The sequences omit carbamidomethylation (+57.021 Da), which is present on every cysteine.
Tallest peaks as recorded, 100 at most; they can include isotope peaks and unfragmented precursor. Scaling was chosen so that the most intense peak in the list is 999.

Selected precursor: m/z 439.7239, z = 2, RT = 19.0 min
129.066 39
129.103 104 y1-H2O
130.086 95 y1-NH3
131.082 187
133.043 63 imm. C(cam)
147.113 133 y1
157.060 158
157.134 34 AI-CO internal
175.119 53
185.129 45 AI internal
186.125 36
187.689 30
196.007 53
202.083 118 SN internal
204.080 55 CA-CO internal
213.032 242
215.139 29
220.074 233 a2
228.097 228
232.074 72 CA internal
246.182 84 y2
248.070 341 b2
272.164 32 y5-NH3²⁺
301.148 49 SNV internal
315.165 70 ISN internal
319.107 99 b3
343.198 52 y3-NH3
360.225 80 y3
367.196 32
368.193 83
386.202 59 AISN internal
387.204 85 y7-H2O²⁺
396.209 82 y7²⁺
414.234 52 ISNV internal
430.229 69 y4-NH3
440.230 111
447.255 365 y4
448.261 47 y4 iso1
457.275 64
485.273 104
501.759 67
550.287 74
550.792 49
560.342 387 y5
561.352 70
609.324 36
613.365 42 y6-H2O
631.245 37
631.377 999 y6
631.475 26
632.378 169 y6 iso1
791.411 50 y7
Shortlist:
#1 SCAISNVK - low
#2 SCALSNVK - low
Observed mass: 877.433 Da

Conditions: Organisms in this study: Homo sapiens and Mus musculus. Protein digestion was performed with trypsin. The fragmentation method was HCD.